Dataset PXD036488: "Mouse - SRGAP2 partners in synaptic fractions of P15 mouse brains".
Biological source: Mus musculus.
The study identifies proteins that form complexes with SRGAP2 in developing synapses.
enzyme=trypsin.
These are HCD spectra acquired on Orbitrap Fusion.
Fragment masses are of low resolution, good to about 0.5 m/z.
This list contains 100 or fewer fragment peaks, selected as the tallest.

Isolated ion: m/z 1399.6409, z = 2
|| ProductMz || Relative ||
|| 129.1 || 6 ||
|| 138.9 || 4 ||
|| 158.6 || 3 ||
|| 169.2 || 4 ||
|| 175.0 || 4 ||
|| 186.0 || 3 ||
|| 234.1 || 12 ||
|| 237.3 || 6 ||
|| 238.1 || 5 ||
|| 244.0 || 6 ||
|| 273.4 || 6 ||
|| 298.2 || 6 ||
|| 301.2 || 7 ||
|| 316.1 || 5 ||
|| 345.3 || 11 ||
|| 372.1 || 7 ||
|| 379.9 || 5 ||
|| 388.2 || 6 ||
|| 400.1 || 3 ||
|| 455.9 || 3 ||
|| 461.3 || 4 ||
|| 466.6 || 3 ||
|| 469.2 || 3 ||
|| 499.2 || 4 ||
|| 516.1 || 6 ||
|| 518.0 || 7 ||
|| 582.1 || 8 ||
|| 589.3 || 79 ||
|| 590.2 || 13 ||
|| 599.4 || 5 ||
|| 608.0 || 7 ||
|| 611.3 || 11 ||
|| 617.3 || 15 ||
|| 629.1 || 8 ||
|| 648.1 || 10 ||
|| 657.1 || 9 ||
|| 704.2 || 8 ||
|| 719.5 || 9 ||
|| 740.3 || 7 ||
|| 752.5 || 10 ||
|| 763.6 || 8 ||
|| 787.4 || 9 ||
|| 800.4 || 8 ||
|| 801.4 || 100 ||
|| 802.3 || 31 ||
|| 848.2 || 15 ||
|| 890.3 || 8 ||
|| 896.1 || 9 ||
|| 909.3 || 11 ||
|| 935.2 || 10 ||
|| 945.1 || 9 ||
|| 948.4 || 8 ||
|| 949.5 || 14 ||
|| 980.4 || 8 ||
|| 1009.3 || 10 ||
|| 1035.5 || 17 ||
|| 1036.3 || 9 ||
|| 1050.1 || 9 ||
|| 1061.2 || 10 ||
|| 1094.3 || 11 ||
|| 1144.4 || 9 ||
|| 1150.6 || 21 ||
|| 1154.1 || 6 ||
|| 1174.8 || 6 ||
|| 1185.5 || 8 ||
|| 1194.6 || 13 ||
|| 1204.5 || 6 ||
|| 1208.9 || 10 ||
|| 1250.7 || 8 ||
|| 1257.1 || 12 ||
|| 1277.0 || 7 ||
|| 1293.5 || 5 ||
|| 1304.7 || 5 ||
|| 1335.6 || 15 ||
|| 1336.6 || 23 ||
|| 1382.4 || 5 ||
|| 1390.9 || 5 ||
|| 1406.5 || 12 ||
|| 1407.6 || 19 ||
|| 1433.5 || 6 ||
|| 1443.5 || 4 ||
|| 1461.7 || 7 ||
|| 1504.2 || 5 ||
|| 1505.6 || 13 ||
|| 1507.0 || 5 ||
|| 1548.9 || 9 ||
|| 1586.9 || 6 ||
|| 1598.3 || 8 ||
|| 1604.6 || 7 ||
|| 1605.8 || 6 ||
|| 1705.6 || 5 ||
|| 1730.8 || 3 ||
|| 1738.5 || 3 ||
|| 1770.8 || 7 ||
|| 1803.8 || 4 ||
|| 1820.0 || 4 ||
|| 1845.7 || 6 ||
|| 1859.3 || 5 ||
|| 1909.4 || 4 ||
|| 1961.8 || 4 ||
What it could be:
1. ASAAASGTTSSSNTVVAGQDSFPDPEESK, confident, 99%
Theoretical neutral mass: 2797.2526 Da; Share of listed intensity explained: 45%; Bonds covered: 15 of 28; Taxon: Mus musculus; Measured neutral mass: 2797.267 Da; Residues the ladder does not order: A1-A4, S6-T8, T9-S12, N13-T14, G18-Q19, P25-E27, S28-K29
Peaks accounted for: 129.1 y1-H2O; 234.1 y2; 301.2 b4; 372.1 b5; 499.2 b7-NH3; 589.3 y5; 590.2 y5 isotope; 599.4 b8-H2O; 617.3 b8; 704.2 y6; 787.4 b10-H2O; 801.4 y7; 802.3 y7 isotope; 945.1 y18-H2O 2+; 948.4 y8; 1035.5 y9; 1036.3 y9 isotope; 1150.6 y10; 1194.6 b14; 1293.5 b15; 1335.6 y12; 1406.5 y13; 1505.6 y14; 1586.9 y15-H2O; 1604.6 y15; 1820.0 y17